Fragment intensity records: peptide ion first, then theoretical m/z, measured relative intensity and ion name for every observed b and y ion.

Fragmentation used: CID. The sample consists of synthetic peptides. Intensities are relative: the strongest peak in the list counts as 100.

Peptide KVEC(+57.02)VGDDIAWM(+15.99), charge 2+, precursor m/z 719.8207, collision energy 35
228.171 1 b2
337.171 1 b6²⁺
352.133 45 y2
357.213 6 b3
423.170 25 y3
452.197 1 b8²⁺
508.740 1 b9²⁺
517.244 7 b4
536.254 7 y4
544.258 1 b10²⁺
616.312 37 b5
637.298 20 b11²⁺
651.281 6 y5
673.334 5 b6
766.308 3 y6
788.361 10 b7
823.329 30 y7
903.388 10 b8
922.398 9 y8
1016.472 65 b9
1082.428 12 y9
1087.509 100 b10
1211.471 5 y10
1273.588 73 b11
1310.539 1 y11

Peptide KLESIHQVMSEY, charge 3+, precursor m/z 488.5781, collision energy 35
182.081 19 y1
186.118 1 b3²⁺
242.186 1 b2
286.176 1 b5²⁺
311.124 1 y2
354.706 1 b6²⁺
371.229 1 b3
398.156 3 y3
418.735 1 b7²⁺
447.195 1 y7²⁺
458.261 1 b4
468.269 2 b8²⁺
529.196 1 y4
533.789 9 b9²⁺
547.253 1 y9²⁺
571.345 1 b5
577.305 6 b10²⁺
628.265 1 y5
641.827 100 b11²⁺
668.316 4 y11²⁺
708.404 1 b6
836.462 1 b7
893.382 1 y7
935.531 1 b8
1066.571 1 b9
1222.541 1 y10

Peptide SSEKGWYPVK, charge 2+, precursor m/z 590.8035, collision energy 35
175.071 1 b2
245.119 1 b5²⁺
246.181 3 y2
304.114 2 b3
338.158 1 b6²⁺
343.234 44 y3
375.203 1 y6²⁺
419.690 1 b7²⁺
432.209 5 b4
439.250 13 y7²⁺
468.217 6 b8²⁺
489.230 5 b5
503.771 15 y8²⁺
506.297 24 y4
517.751 1 b9²⁺
547.287 13 y9²⁺
675.310 12 b6
692.377 12 y5
749.398 100 y6
838.373 46 b7
877.493 23 y7
935.426 4 b8
1006.536 10 y8
1034.494 29 b9
1093.568 1 y9

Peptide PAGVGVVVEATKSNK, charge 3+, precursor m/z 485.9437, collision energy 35
147.113 2 y1
169.097 10 b2
226.119 9 b3
261.156 3 y2
289.169 1 y5²⁺
324.687 14 y6²⁺
325.187 14 b4
348.188 9 y3
382.208 4 b5
389.209 7 y7²⁺
438.743 14 y8²⁺
481.277 2 b6
537.811 4 y10²⁺
554.822 5 b12²⁺
566.322 62 y11²⁺
577.330 8 y5
580.345 31 b7
615.856 6 y12²⁺
644.367 100 y13²⁺
648.367 13 y6
655.359 4 b14²⁺
679.414 8 b8
679.886 80 y14²⁺
777.410 13 y7
808.456 7 b9
876.479 7 y8
879.493 1 b10
975.547 3 y9
980.541 2 b11
1074.615 1 y10
1131.637 1 y11